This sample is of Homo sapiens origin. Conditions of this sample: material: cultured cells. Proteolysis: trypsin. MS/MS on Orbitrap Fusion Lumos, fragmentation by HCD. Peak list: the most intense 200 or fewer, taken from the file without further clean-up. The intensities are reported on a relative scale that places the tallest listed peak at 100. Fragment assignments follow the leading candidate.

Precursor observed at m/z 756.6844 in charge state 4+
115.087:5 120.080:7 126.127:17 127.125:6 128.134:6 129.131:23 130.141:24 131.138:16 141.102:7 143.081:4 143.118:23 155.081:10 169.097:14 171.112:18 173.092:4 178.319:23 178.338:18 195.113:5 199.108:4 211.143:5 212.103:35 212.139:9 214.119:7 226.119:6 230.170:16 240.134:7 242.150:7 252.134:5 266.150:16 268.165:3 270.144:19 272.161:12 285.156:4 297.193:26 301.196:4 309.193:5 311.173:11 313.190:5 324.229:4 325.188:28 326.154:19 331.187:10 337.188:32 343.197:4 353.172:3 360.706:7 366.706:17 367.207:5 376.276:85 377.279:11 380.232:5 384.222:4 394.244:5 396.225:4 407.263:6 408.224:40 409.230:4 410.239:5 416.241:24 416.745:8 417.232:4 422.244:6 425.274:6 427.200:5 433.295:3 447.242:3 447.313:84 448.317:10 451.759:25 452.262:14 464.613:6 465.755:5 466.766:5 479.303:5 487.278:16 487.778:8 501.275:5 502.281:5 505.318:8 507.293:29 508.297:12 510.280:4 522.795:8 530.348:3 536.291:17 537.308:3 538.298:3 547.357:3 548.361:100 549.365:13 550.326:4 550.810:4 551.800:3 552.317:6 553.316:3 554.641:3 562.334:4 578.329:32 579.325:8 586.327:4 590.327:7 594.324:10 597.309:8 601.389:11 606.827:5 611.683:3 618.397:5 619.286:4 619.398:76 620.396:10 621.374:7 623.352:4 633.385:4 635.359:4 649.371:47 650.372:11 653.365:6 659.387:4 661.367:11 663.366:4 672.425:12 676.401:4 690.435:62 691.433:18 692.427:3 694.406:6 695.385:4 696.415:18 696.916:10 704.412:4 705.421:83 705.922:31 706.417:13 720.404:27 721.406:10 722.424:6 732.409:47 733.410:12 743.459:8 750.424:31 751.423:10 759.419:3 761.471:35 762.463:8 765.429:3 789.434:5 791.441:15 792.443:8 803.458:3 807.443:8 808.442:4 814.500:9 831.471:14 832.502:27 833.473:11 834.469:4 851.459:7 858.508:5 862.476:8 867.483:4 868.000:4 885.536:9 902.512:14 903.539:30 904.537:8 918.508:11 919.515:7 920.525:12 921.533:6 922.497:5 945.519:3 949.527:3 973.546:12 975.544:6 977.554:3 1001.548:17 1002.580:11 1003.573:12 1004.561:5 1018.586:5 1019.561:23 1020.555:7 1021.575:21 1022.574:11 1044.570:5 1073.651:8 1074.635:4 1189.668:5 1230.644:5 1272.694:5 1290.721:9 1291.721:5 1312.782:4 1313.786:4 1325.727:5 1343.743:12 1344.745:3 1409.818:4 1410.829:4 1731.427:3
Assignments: y1 376.276 | y2 447.313 | y3 548.361 | y4 619.398 | y5 690.435 | y6 761.471 | y7 832.502 | y8 903.539 | y10 1073.651 | y13 1312.782 | y14++ 705.421 | b2 171.112 | b3 272.161 | b6 597.309 | b8 807.443 | b9 920.525 | b10 1021.575 | b12 1189.668 | b13 1290.721 | y3-H2O 530.348 | y4-H2O 601.389 | y4-H2O++ 301.196 | y5-H2O 672.425 | y6-H2O 743.459 | y7-H2O 814.500 | y8-H2O 885.536 | y14-H2O++ 696.415 | y18-H2O++ 858.508 | b8-H2O 789.434 | b9-H2O 902.512 | b10-H2O 1003.573 | b13-H2O 1272.694 | a2 143.118 | internal-AA-CO 115.087 | internal-PA-CO 141.102 | internal-AA 143.081 | internal-PG 155.081 | internal-PA 169.097 | internal-AT 173.092 | internal-PP 195.113 | internal-TP 199.108 | internal-PL 211.143 | internal-PGG 212.103 | internal-AAA 214.119 | internal-PAA 240.134 | internal-AAV 242.150 | internal-TPA-H2O 252.134 | internal-PPA 266.150 | internal-GLP 268.165 | internal-TPA 270.144 | internal-AAAA 285.156 | internal-PAAA 311.173 | internal-AAAV 313.190 | internal-PLL 324.229 | internal-PGGL 325.188 | internal-PPM 326.154 | internal-PPAA 337.188 | internal-PPAAA 408.224 | internal-PAAAV 410.239 | internal-PLLT 425.274 | internal-TPPM 427.200 | internal-PPAAAV 507.293 | internal-PPMPL 536.291 | internal-PPMPLL 649.371 | internal-PMPLLT 653.365 | cleaved tag 230.170 | tag reporter 126.127 | tag reporter 127.125 | tag reporter 128.134 | tag reporter 129.131 | tag reporter 130.141 | tag reporter 131.138 | y1 iso1 377.279 | internal-PPAAA iso1 409.230 | y2 iso1 448.317 | internal-PPAAAV iso1 508.297 | y3 iso1 549.365 | y4 iso1 620.396 | internal-PPMPLL iso1 650.372 | y5 iso1 691.433 | y14-H2O++ iso1 696.916 | y14++ iso1 705.922 | b8 iso1 808.442 | y8 iso1 904.537 | b9 iso1 921.533 | b10 iso1 1022.574 | b13 iso1 1291.721 | y13 iso1 1313.786
Best candidate: AVTPPMPLLTPATPGGLPPAAAVAAAAATAK(tmt) - very strong
Modified residues: a TMT 6/10/11-plex tag on K31
Formula: C135[13C]4H232N33[15N]O38S
Monoisotopic mass: 3022.7092 Da
Cleavages seen: 19 of 30
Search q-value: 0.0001
Protein: Poly(U)-binding-splicing factor PUF60 (PUF60, Q9UHX1)
Protein positions: 302-332
Precursor neutral mass: 3022.708 Da